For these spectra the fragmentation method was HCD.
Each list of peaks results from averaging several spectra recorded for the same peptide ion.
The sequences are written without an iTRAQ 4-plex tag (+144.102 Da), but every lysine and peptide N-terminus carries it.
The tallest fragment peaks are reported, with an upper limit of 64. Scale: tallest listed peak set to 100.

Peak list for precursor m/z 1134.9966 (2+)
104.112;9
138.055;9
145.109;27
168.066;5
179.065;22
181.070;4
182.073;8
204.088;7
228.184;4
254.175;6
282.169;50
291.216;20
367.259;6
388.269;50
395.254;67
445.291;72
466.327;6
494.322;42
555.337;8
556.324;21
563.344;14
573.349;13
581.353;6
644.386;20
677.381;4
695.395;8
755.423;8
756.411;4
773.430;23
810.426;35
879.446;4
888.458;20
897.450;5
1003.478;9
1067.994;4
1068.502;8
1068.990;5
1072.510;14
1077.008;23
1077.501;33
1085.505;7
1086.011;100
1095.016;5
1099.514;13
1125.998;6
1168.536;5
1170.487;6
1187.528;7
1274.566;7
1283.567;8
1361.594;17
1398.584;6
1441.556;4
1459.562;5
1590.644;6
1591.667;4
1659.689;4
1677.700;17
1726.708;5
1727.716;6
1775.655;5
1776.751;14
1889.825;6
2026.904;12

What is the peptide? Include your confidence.
HIVSNDSSDS[+79.9663]DDEAQGPK (0.99)

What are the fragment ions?
145.109: intact tag
254.175: a1
282.169: b1
291.216: y1
367.259: a2
388.269: y2
395.254: b2
445.291: y3
466.327: a3
494.322: b3
555.337: y4-H2O
556.324: y4-NH3
563.344: b4-H2O
573.349: y4
581.353: b4
644.386: y5
677.381: b5-H2O
695.395: b5
755.423: y6-H2O
756.411: y6-NH3
773.430: y6
810.426: b6
879.446: b7-H2O
888.458: y7
897.450: b7
1003.478: y8
1072.510: y9-H3PO4
1086.011: prec-H3PO4++
1099.514: b9
1125.998: prec-H2O++
1168.536: b10-H3PO4
1170.487: y9
1187.528: y10-H3PO4
1274.566: y11-H3PO4
1283.567: b11-H3PO4
1361.594: y12-H3PO4
1398.584: b12-H3PO4
1441.556: y12-H2O
1459.562: y12
1677.700: y15-H3PO4

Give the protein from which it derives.
Cytosolic phospholipase A2 (Pla2g4a, P47713), residues 428 to 445.

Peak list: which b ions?
b1, b2, b3, b4, b5, b6, b7 and b9.